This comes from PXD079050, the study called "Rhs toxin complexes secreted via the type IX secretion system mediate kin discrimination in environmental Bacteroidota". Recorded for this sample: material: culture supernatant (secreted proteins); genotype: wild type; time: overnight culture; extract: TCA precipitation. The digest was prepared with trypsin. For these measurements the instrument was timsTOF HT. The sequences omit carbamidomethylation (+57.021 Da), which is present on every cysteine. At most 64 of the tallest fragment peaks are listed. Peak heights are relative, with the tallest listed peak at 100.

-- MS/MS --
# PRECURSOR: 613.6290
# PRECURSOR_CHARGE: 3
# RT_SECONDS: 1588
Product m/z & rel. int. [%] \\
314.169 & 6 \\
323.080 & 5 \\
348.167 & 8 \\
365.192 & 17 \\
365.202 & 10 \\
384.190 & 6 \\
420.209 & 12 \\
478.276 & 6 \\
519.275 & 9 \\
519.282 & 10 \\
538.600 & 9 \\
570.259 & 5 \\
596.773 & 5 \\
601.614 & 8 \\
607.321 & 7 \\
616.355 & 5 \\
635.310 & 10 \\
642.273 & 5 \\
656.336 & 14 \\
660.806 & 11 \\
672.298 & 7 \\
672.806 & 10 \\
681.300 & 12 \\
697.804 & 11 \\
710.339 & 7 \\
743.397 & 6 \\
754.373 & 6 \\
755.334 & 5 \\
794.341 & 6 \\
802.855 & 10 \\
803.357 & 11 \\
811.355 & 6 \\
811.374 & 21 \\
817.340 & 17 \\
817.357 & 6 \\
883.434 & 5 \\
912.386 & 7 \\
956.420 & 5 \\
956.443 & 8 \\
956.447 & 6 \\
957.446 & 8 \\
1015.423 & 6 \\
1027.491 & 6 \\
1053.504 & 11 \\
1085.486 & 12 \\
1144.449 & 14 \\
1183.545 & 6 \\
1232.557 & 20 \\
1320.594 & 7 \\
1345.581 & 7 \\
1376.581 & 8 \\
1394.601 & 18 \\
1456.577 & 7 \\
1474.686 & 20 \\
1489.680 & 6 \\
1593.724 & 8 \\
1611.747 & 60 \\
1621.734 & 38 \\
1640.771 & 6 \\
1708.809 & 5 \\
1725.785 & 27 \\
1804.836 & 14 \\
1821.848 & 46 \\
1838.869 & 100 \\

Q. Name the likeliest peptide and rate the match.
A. INHIEFEGNEHVSDAK (99%)

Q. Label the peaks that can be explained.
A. 420.209 -> y4, 519.275 -> y5, 656.336 -> y6, 956.443 -> y9, 1085.486 -> y10, 1232.557 -> y11, 681.300 -> y12++, 1474.686 -> y13, 1611.747 -> y14, 1725.785 -> y15, 365.192 -> b3, 478.276 -> b4, 607.321 -> b5, 754.373 -> b6, 883.434 -> b7, 1183.545 -> b10, 1320.594 -> b11, 660.806 -> b11++, 710.339 -> b12++, 1621.734 -> b14, 811.374 -> b14++, 384.190 -> y7-H2O++, 672.298 -> y12-H2O++, 1593.724 -> y14-H2O, 348.167 -> b3-NH3, 1489.680 -> b13-NH3, 802.855 -> b14-NH3++, 1838.869 -> p, 803.357 -> b14-NH3++ isotope, 957.446 -> y9 isotope

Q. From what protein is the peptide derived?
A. Outer membrane protein assembly factor BamA (bamA, A0A3M7TE86), residues 203 to 218.

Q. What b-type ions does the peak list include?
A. b3, b4, b5, b6, b7, b10, b11, b12 and b14.

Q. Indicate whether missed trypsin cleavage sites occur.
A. Zero.

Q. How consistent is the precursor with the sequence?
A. The error is +3.1 ppm, given a calculated m/z of 613.6271.